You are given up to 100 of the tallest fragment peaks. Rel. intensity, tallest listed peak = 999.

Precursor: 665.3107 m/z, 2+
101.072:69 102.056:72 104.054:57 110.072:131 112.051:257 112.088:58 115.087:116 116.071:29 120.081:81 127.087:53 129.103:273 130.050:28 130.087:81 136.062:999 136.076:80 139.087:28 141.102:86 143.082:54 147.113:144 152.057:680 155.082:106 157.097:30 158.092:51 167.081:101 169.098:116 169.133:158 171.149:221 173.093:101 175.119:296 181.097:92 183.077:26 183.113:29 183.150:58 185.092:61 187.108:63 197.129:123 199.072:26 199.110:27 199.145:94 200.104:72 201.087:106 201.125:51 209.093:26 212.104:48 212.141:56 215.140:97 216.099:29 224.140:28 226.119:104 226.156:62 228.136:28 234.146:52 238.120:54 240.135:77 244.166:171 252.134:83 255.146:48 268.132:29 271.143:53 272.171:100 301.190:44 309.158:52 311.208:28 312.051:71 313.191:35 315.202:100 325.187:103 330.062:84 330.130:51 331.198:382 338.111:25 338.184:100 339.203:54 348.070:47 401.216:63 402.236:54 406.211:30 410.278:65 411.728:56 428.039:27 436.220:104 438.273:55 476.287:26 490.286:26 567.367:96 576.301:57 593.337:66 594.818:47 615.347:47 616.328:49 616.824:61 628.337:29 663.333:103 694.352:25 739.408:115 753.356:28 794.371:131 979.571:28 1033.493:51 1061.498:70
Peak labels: imm. M = 104.05; y1-H2O = 129.10; y1-NH3 = 130.09; y1 = 147.11; a2 = 171.15; b2 = 199.15; y2 = 234.15; y3-H2O = 313.19; b4-H3PO4 = 325.19; y3 = 331.20; y4 = 402.24; b5-H3PO4 = 438.27; y6 = 576.30; p-H3PO4²⁺ = 616.33; p-H3PO4²⁺ iso1 = 616.82; y7 = 663.33; y8 = 794.37; y11-H3PO4 = 1033.49
Best match: VVS(+79.97)GLMSSSAPSK (prob. 0.99)
Molecular formula: C52H93N14O22PS
Monoisotopic mass: 1328.6047 Da
Matched intensity: 22%
Bonds covered: 8 of 12
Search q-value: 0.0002
Protein: Inositol hexakisphosphate and diphosphoinositol-pentakisphosphate kinase (NCU07010, V5IPD8)
Position in protein: 323-335
Precursor neutral mass: 1328.607 Da

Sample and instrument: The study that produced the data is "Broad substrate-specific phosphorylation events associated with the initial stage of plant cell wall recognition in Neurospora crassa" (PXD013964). The sample comes from Neurospora crassa. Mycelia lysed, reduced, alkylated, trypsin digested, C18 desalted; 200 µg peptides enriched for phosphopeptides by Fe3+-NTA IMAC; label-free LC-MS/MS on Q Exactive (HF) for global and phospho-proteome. Experimental condition: strain: FGSC 2489; genotype: wild type; medium: Vogel's salts, pre-grown on 2% sucrose; treatment: D-galacturonic acid + L-rhamnose; dose: 1 mM each; time: 2 minute; extract: IMAC phosphopeptide enrichment. Digestion enzyme: trypsin.